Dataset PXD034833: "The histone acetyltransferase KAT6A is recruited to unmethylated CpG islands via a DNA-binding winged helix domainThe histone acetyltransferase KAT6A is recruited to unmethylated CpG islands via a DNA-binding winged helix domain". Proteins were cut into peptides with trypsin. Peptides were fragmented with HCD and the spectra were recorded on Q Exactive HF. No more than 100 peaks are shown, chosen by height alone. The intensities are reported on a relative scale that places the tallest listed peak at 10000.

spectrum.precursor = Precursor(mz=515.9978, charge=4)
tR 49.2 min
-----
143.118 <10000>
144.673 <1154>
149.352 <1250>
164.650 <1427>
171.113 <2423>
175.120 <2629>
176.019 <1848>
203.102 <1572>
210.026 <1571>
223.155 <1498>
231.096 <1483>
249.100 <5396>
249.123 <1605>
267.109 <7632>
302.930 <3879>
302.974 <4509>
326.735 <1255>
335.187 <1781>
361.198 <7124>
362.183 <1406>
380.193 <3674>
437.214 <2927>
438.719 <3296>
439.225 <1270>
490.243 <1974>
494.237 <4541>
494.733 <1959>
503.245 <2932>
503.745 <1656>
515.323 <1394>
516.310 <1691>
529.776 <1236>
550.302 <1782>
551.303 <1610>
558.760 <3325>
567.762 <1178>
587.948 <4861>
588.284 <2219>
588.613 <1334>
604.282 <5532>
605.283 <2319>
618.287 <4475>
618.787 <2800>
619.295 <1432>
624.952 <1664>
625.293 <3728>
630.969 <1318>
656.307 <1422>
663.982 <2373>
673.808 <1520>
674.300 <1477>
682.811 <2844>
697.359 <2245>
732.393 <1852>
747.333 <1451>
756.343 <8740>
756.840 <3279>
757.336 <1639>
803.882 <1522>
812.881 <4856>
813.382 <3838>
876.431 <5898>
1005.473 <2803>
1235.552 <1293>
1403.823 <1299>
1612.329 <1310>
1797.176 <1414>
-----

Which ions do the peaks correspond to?
143.118: a2, 171.113: b2, 175.120: y1, 203.102: internal ET-CO, 231.096: internal ET, 249.100: internal EH-H2O, 267.109: internal EH, 361.198: y2, 362.183: internal EHI-H2O, 380.193: internal EHI, 437.214: b4, 438.719: y7++, 490.243: y3, 494.237: y8-H2O++, 503.245: y8++, 503.745: y8++ M+1, 550.302: b5, 558.760: y9-H2O++, 567.762: y9++, 587.948: y14+++, 588.284: y14+++ M+1, 588.613: y14+++ M+2, 604.282: y4, 605.283: y4 M+1, 618.287: y10++, 618.787: y10++ M+1, 630.969: y15+++, 656.307: b12-H2O++, 663.982: y16+++, 673.808: y11-H2O++, 674.300: y11-NH3++, 682.811: y11++, 697.359: b6, 732.393: y5, 747.333: y12-H2O++, 756.343: y12++, 756.840: y12++ M+1, 757.336: y12++ M+2, 803.882: y13-H2O++, 812.881: y13++, 813.382: y13++ M+1, 876.431: y7, 1005.473: y8, 1235.552: y10

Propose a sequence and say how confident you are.
AVEHIFETEEGSKNEWR
How sure: 99%
Other candidates: none in contention